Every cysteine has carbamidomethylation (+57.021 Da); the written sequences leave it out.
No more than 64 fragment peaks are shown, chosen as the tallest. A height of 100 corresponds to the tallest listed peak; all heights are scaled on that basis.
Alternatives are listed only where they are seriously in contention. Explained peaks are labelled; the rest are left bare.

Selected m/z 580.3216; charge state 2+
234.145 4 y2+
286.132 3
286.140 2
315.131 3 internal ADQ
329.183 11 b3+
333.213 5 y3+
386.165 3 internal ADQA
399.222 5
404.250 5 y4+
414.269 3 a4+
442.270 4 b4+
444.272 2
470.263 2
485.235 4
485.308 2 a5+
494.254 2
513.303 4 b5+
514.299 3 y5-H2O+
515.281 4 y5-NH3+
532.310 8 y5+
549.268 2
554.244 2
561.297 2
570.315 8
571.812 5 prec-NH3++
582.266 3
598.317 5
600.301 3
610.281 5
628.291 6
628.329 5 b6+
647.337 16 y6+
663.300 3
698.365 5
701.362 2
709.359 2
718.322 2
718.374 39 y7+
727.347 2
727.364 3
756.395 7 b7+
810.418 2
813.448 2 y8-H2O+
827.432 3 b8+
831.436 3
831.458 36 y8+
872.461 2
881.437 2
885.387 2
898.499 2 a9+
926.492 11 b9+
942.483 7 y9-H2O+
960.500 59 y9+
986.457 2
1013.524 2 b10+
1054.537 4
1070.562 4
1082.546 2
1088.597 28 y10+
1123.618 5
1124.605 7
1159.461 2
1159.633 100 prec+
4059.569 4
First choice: AKELADQAVSK
How sure: firm
Lower-ranked matches: n/a
Molecular formula: C49H86N14O18
Calculated mass: 1158.6245 Da
Mass error: +3.6 ppm
Neutral mass: 1158.629 Da
Order not fixed by the main ion series: none

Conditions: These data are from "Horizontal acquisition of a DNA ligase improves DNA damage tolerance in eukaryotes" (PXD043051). Material from Adineta vaga was analysed. Conditions of this sample: material: whole animal soluble protein extract. Digestion enzyme: trypsin. Measured on timsTOF Pro.